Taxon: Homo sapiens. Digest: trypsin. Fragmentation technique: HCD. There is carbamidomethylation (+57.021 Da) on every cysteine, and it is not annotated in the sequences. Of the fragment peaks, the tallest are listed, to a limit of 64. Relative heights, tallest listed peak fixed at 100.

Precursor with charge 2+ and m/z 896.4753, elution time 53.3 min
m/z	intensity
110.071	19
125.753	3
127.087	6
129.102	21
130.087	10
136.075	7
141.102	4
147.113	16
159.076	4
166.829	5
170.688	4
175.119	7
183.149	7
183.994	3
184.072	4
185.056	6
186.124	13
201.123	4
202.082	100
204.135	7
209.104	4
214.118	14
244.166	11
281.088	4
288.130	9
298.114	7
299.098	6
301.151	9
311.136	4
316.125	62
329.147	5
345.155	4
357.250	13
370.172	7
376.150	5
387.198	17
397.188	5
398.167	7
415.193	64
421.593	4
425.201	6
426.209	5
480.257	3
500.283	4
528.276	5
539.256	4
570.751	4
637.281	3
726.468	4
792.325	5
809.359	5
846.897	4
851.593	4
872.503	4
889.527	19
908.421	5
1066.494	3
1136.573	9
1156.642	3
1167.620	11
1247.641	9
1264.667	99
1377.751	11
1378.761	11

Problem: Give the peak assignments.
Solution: y1 +K (147.113), y3 +PL (357.250), y6 +NRV (726.468), y7 +Y (889.527), y9 +YD (1167.620), y10 +P (1264.667), y11 +I (1377.751), b2 +NS (202.082), b3 +N (316.125), b4 +V (415.193), b5 +I (528.276), y1-H2O (129.102), y1-NH3 (130.087), y7-NH3 (872.503), y10-NH3 (1247.641), b2-H2O (184.072), b2-NH3 (185.056), b3-H2O (298.114), b3-NH3 (299.098), b4-NH3 (398.167), a3 (288.130), a4 (387.198), a5 (500.283), int. NV-CO (186.124), int. NV (214.118), int. SNV (301.151), int. PYD (376.150), int. PYDYNR (809.359), Y immonium (136.075), y11 isotope (1378.761)

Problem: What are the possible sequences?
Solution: {"NSNVIPYDYNRVPLK": 0.99}

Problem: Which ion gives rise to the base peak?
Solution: Ion: b2. m/z: 202.082. Corresponds to the first 2 residues (NS), charge 1+.

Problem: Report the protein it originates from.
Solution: Receptor-type tyrosine-protein phosphatase C (PTPRC, P08575), residues 974 to 988.